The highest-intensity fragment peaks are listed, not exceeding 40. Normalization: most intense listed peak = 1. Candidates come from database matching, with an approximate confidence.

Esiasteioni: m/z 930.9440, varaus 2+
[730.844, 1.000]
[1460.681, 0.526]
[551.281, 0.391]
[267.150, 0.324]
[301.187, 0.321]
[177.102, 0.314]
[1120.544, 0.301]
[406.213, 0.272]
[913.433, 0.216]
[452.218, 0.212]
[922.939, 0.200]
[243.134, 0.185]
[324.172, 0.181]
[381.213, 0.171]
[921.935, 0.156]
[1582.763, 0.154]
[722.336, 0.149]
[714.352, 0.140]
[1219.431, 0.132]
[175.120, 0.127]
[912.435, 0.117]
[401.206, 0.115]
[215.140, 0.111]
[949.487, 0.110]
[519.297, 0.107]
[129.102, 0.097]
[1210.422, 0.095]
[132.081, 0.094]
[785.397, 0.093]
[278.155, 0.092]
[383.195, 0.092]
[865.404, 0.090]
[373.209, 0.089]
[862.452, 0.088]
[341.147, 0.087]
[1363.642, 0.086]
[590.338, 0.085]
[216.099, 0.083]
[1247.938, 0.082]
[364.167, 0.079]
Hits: {"IEGTPNEGNSSGQAIGAMK": "99%"}
Molecular formula: C75H125N23O30S
Theoretical neutral mass: 1859.8683 Da
Intensity explained: 52%
Bonds covered: 10 of 18
Order taken from the database: I1-E2, G3-T4, N6-E7, G8-N9, S11-Q13, G16-A17, M18-K19
Fragment annotation: 278.155 is y2+, 406.213 is y4+, 519.297 is y5+, 590.338 is y6+, 862.452 is y9+, 949.487 is y10+, 1120.544 is y12+, 1363.642 is y14+, 1460.681 is y15+, 730.844 is y15++, 243.134 is b2+, 401.206 is b4+, 129.102 is y1-H2O+, 722.336 is y15-NH3++, 865.404 is y18-H2O++, 383.195 is b4-H2O+, 215.140 is a2+, 373.209 is a4+, 921.935 is p-H2O++, 341.147 is int(PNE)

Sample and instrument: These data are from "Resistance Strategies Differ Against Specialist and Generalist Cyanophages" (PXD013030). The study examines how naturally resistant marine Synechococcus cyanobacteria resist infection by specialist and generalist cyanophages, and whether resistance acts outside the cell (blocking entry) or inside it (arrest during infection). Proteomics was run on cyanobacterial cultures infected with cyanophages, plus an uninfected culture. The sample: organism: Synechococcus; treatment: cyanophage infection. Enzyme used for proteolysis: trypsin. MS/MS on Q Exactive, fragmentation by HCD.